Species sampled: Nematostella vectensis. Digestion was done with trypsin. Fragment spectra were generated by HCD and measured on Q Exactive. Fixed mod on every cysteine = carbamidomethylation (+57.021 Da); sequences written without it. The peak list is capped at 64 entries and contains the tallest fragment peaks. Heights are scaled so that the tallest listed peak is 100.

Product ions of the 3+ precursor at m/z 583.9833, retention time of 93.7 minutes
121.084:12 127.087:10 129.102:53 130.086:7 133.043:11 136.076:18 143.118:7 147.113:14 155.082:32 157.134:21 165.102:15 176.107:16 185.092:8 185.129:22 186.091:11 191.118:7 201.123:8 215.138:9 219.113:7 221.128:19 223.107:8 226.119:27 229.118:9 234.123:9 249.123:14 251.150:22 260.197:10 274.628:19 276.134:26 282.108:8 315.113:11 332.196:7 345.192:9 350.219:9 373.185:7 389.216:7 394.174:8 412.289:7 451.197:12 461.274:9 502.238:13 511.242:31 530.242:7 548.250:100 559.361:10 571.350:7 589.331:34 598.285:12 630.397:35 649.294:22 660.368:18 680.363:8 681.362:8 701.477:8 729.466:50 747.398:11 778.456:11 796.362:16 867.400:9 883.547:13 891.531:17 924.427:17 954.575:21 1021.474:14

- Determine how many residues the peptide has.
  Peptide length = 17 residues.

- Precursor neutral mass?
  Computed: 1748.928 Da. Method: (m/z − 1.00728) × 3.

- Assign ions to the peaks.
  y5 at 548.250 | y1-H2O at 129.102 | b7 at 729.466 | b6 at 630.397 | int PG at 155.082 | y10++ at 511.242 | int PGA at 226.119 | int GAF at 276.134 | y6 at 649.294 | b10 at 954.575 | y5++ at 274.628 | int FT-CO at 221.128 | y9 at 924.427 | y7 at 796.362 | int FT at 249.123 | y10 at 1021.474 | y1 at 147.113 | b9 at 883.547 | y10-H2O++ at 502.238 | y4 at 451.197 | imm C(cam) at 133.043 | int PGC at 315.113 | b5 at 559.361 | int PG-CO at 127.087 | y8 at 867.400 | y3 at 394.174 | b4 at 412.289 | int FA-CO at 191.118 | y5-H2O at 530.242 | int LFA at 332.196 | y1-NH3 at 130.086 | int PGAF at 373.185 | int FA at 219.113

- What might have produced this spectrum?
  KGILFAVPGAFTPGCSK (99%)

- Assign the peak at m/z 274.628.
  mz=274.628; ion=y5++; description=the last 5 residues (PGCSK), charge 2+

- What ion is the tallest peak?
  The m/z 548.250 peak is y5, meaning the last 5 residues (PGCSK), charge 1+.

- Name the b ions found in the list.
  b4, b5, b6, b7, b9 and b10.